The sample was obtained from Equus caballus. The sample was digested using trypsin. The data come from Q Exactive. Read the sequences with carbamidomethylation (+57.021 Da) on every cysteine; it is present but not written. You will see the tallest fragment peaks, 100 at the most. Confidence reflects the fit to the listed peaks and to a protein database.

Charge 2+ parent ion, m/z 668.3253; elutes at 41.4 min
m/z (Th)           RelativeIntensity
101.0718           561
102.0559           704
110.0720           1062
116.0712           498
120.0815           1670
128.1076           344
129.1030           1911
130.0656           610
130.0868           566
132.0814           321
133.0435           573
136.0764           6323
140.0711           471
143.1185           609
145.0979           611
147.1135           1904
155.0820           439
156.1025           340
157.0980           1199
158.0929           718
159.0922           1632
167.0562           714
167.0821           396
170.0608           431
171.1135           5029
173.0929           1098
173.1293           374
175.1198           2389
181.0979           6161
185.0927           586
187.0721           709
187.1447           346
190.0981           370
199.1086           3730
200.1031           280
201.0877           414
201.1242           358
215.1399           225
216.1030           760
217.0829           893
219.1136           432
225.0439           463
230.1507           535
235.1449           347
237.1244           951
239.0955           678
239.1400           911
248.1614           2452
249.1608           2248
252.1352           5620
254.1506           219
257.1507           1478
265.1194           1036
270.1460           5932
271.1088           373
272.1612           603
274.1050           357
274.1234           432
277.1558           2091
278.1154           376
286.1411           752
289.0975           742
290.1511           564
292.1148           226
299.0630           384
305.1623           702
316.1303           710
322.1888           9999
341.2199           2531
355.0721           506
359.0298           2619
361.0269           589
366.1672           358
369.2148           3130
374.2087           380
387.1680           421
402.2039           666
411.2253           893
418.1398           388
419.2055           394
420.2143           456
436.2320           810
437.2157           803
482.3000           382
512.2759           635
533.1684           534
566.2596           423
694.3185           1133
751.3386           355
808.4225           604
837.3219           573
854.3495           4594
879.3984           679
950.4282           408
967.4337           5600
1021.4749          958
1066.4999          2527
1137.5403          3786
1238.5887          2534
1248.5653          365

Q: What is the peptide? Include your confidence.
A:
* PTAVICQEDFR: 0.99

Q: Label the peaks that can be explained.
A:
  322.1888 y2
  181.0979 b2-H2O
  270.1460 b3
  252.1352 b3-H2O
  967.4337 y7
  171.1135 a2
  854.3495 y6
  1137.5403 y9
  199.1086 b2
  369.2148 b4
  1238.5887 y10
  341.2199 a4
  1066.4999 y8
  175.1198 y1
  120.0815 F immonium
  694.3185 y5
  173.0929 internal-TA
  437.2157 y3
  289.0975 internal-CQ
  158.0929 y1-NH3
  102.0559 E immonium
  305.1623 y2-NH3
  145.0979 internal-TA-CO
  272.1612 internal-TAV
  133.0435 C(cam) immonium
  837.3219 y6-NH3
  101.0718 Q immonium
  533.1684 internal-CQED
  155.0820 internal-TA-H2O
  274.1234 internal-IC
  566.2596 y4
  419.2055 y3-H2O
  418.1398 internal-CQE
  482.3000 b5
  254.1506 internal-TAV-H2O

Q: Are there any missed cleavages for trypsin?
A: There are none.

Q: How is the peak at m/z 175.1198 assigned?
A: The annotation at m/z 175.1198 is y1, which stands for the last residue (R), charge 1+.